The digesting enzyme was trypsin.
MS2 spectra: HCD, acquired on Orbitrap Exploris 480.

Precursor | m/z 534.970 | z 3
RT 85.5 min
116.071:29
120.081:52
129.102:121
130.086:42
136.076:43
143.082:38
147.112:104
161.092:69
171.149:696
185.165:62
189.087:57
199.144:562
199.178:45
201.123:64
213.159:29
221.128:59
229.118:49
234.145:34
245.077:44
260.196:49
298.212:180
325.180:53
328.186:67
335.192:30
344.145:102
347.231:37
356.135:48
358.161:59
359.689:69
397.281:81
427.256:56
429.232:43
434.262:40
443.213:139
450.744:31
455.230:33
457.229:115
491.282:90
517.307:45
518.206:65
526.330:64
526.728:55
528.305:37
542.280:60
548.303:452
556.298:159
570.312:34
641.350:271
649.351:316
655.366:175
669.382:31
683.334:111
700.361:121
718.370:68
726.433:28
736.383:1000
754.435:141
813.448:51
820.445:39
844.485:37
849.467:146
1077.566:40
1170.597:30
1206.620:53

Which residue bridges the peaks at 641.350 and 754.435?
Here the gap is 113.085, a match for leucine or isoleucine (L/I) with its residue mass of 113.084.

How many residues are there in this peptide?
It contains 16 residues.

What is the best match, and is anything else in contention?
VVVVEDLISTGGSSLK (secure, 99%)

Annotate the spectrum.
y8 736.383 | a2 171.149 | b2 199.144 | y6 548.303 | y7 649.351 | b6 641.350 | b3 298.212 | y9 849.467 | b7 754.435 | internal VVED 443.213 | y1-H2O 129.102 | internal VEDL 457.229 | y1 147.112 | internal VED 344.145 | y5 491.282 | b4 397.281 | y8-H2O++ 359.689 | internal ST-CO 161.092 | y8-H2O 718.370 | internal VVE 328.186 | internal IS 201.123 | internal EDL 358.161 | internal ST 189.087 | internal VVVE 427.256 | y7++ 325.180 | y12 1206.620 | internal VE 229.118 | y2 260.196 | internal ED 245.077 | internal DLIS 429.232 | y1-NH3 130.086 | y4 434.262 | y3 347.231

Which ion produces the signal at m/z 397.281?
m/z: 397.281 | Ion: b4 | Description: the first 4 residues (VVVV), charge 1+

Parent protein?
Orotate phosphoribosyltransferase (pyrE, Q8A1D5, Bacteroides thetaiotaomicron), residues 119 to 134 (shared; other genes: 2).

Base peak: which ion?
m/z 736.383 corresponds to y8, i.e. the last 8 residues (STGGSSLK), charge 1+.

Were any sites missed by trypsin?
None present.